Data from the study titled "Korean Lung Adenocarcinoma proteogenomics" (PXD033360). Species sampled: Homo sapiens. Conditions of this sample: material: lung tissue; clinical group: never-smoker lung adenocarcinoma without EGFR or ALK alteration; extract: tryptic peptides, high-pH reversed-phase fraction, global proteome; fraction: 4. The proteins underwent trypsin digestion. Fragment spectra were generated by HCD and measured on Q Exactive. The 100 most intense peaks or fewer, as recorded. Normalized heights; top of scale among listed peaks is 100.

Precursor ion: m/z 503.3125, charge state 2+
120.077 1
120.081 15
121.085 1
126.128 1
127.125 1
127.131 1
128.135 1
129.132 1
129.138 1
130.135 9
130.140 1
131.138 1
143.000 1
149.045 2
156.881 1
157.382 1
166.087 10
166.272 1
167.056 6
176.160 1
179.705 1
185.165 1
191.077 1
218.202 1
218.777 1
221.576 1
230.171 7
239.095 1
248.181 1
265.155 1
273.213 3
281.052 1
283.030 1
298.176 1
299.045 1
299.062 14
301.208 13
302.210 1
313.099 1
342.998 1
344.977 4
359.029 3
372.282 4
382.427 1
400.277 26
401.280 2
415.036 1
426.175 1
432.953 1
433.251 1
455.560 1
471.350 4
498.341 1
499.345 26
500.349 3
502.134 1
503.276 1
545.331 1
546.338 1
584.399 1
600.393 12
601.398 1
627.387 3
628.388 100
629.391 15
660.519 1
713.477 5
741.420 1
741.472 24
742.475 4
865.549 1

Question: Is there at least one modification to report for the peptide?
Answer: Yes. Present: a TMT 6/10/11-plex tag on the N-terminus.

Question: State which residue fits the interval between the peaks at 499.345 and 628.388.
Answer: Gap of 129.043 observed, consistent with residue mass 129.043 for glutamate (E).

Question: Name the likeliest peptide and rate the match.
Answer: [TMT6plex]-AVVELVF [0.99]

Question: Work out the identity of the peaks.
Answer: 120.081 -> imm F | 121.085 -> imm F iso1 | 126.128 -> tag reporter | 127.125 -> tag reporter | 127.131 -> tag reporter | 128.135 -> tag reporter | 129.132 -> tag reporter | 129.138 -> tag reporter | 130.135 -> tag reporter | 130.140 -> tag reporter | 131.138 -> tag reporter | 166.087 -> y1 | 230.171 -> tag ion | 265.155 -> y2 | 273.213 -> a1 | 301.208 -> b1 | 302.210 -> b1 iso1 | 372.282 -> a2 | 400.277 -> b2 | 401.280 -> b2 iso1 | 471.350 -> a3 | 499.345 -> b3 | 500.349 -> b3 iso1 | 600.393 -> a4 | 601.398 -> a4 iso1 | 628.388 -> b4 | 629.391 -> b4 iso1 | 713.477 -> a5 | 741.472 -> b5 | 742.475 -> b5 iso1

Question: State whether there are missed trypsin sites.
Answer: No missed cleavages.

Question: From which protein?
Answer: IgGFc-binding protein (FCGBP, Q9Y6R7), residues 577 to 583.

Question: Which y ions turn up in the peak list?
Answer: y1 and y2.